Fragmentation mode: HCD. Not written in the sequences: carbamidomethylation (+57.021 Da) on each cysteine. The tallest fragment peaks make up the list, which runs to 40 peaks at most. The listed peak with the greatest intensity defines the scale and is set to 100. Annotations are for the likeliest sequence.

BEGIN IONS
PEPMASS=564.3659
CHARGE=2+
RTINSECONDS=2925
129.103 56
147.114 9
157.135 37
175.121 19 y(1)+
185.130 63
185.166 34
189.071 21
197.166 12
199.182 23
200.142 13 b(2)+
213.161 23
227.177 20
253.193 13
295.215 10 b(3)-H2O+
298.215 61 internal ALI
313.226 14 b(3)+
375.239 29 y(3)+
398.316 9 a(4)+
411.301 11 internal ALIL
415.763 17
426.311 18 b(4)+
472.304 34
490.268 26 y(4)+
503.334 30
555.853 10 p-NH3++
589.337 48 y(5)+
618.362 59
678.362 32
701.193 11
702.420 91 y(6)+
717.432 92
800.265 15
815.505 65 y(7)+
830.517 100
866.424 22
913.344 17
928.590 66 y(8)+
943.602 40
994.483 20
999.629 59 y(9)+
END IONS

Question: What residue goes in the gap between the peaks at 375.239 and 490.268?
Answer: Observed 115.029, residue mass 115.027, matched to aspartate (D).

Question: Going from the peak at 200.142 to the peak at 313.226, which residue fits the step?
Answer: That is a gap of 113.084, so it matches leucine or isoleucine (L/I) (residue mass 113.084).

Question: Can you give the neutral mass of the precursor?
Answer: First m/z − 1.00728, then × 2: 1126.717 Da.

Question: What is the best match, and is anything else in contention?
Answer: KALILVDSLR (probable, 90%); or ALILVDSLRK (outside chance, 10%)

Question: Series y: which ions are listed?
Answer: y1, y3, y4, y5, y6, y7, y8 and y9.

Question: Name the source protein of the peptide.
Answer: Caspase-5 (CASP5, P51878), residues 111 to 120.

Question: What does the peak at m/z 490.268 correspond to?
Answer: The signal at m/z 490.268 corresponds to y(4)+, namely the last 4 residues (DSLR), charge 1+.